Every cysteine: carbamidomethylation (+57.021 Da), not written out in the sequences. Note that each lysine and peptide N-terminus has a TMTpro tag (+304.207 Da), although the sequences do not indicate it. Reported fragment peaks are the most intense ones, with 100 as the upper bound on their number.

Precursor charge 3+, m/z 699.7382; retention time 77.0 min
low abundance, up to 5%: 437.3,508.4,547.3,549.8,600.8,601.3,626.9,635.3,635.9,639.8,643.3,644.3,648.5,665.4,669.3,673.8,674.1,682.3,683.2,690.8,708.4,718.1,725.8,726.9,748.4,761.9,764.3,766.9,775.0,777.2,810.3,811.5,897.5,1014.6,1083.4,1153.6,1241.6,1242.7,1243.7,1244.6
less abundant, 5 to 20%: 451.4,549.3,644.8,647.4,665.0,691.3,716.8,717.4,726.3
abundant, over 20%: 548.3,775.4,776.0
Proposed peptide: HAFAGLIGESYVPK
Confidence: strong
PTMs: only the fixed ones; Formula: C86[13C]14H155N19[15N]4O25; Calculated monoisotopic mass: 2096.1916 Da; Precursor error: +0.6 ppm; Share of listed intensity explained: 40%; Bond coverage: 4 of 13; Protein's organism: Streptomyces formicae; Residues the ladder does not order: H1-E9, P13-K14
Peaks accounted for: y2 (548.3) | y3 (647.4) | y4 (810.3) | b9++ (600.8) | b10++ (644.3) | b11++ (726.3) | b12++ (775.4) | b10-H2O++ (635.3) | y2 iso1 (549.3) | y3 iso1 (648.5)

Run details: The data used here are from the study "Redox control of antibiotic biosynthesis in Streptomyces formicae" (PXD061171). This one is from Streptomyces formicae. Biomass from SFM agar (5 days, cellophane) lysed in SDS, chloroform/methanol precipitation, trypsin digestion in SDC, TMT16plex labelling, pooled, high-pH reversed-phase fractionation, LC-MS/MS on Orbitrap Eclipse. Recorded for this sample: material: whole-cell biomass; medium: SFM agar; time: 5 days growth. The peptides come from proteins digested with trypsin. How were the spectra acquired? On Orbitrap Eclipse, using CID. Fragment masses are of low resolution, good to about 0.5 m/z.